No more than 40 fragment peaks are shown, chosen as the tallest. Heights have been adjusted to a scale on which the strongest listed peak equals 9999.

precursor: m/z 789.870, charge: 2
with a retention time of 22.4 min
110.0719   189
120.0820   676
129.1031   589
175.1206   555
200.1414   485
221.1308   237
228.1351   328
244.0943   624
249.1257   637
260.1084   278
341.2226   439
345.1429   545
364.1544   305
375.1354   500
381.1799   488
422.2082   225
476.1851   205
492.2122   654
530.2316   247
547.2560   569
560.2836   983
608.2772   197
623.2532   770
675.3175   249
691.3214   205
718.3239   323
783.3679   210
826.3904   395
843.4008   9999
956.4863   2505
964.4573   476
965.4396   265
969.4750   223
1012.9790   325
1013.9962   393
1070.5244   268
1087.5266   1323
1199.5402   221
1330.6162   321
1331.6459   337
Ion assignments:
* 175.1206 = y1 +R
* 560.2836 = y5
* 675.3175 = y6 +D
* 843.4008 = y8 +PA
* 422.2082 = y8^2
* 956.4863 = y9 +L
* 1087.5266 = y10 +M
* 1330.6162 = y12 +DQ
* 249.1257 = b2 +FT
* 364.1544 = b3 +D
* 492.2122 = b4 +Q
* 623.2532 = b5 +M
* 718.3239 = b6-H2O
* 221.1308 = a2
* 244.0943 = internal-DQ
* 260.1084 = internal-QM
* 345.1429 = internal-TDQ
* 375.1354 = internal-DQM
* 476.1851 = internal-TDQM
* 120.0820 = immonium F
Putative peptide: FTDQMLPADNAAER
Probability: 0.99
Modified residues: none
Chemical formula: C66H103N19O24S
Share of listed intensity explained: 76%
Bond coverage: 8 of 13
Protein: Phage repressor protein (C3Y92_11350, A0A4P6HKM5)
Position in protein: 209-222
Measured neutral mass: 1577.725 Da

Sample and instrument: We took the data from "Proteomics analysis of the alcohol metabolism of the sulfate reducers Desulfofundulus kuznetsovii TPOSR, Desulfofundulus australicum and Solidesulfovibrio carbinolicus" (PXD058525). Sample details: material: cells; genotype: wild type; treatment: electron donor: ethanol; dose: 20 mM; medium: sulfate basal medium with cobalt and vitamin B12; time: mid-exponential phase. The protease here was trypsin. The fragmentation method was HCD, and the measurements were made on Orbitrap Exploris 480.